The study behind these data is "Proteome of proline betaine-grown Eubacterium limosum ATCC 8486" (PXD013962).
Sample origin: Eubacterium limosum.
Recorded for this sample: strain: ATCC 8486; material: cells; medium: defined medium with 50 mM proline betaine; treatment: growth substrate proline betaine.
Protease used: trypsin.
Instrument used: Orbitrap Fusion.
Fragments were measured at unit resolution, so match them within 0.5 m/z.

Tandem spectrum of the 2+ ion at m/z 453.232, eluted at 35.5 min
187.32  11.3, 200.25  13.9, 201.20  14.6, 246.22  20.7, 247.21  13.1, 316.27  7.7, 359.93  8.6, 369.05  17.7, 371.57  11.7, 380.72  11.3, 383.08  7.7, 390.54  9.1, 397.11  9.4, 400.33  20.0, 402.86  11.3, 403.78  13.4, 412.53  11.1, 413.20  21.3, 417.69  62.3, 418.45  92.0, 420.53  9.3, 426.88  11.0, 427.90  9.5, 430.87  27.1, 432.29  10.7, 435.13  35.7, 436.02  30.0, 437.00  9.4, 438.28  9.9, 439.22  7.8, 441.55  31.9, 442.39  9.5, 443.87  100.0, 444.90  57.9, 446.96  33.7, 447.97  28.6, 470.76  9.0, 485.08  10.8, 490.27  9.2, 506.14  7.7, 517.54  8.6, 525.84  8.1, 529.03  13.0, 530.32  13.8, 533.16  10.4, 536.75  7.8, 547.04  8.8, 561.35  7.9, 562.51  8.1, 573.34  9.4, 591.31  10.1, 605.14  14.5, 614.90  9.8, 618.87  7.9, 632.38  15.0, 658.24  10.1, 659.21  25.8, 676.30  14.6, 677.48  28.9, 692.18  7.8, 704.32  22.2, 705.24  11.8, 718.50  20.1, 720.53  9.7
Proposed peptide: ASDAIDSVK - 98%
PTMs: none; Elemental formula: C37H64N10O16; Calculated mass: 904.4502 Da; Share of listed intensity explained: 19%; Bond coverage: 4 of 8; Protein's organism: Eubacterium limosum
Fragment annotation:
187.32  11.3 "?", 200.25  13.9 "?", 201.20  14.6 "?", 246.22  20.7 "y2 or a3", 247.21  13.1 "?", 316.27  7.7 "y3-NH3", 359.93  8.6 "?", 369.05  17.7 "?", 371.57  11.7 "?", 380.72  11.3 "?", 383.08  7.7 "?", 390.54  9.1 "?", 397.11  9.4 "?", 400.33  20.0 "?", 402.86  11.3 "?", 403.78  13.4 "?", 412.53  11.1 "?", 413.20  21.3 "?", 417.69  62.3 "y8++", 418.45  92.0 "?", 420.53  9.3 "?", 426.88  11.0 "?", 427.90  9.5 "?", 430.87  27.1 "?", 432.29  10.7 "?", 435.13  35.7 "?", 436.02  30.0 "?", 437.00  9.4 "?", 438.28  9.9 "?", 439.22  7.8 "?", 441.55  31.9 "?", 442.39  9.5 "?", 443.87  100.0 "prec-H2O++", 444.90  57.9 "?", 446.96  33.7 "?", 447.97  28.6 "?", 470.76  9.0 "?", 485.08  10.8 "?", 490.27  9.2 "?", 506.14  7.7 "?", 517.54  8.6 "?", 525.84  8.1 "?", 529.03  13.0 "?", 530.32  13.8 "?", 533.16  10.4 "?", 536.75  7.8 "?", 547.04  8.8 "?", 561.35  7.9 "y5", 562.51  8.1 "?", 573.34  9.4 "b6", 591.31  10.1 "?", 605.14  14.5 "?", 614.90  9.8 "?", 618.87  7.9 "?", 632.38  15.0 "y6", 658.24  10.1 "?", 659.21  25.8 "?", 676.30  14.6 "?", 677.48  28.9 "?", 692.18  7.8 "?", 704.32  22.2 "?", 705.24  11.8 "?", 718.50  20.1 "?", 720.53  9.7 "?"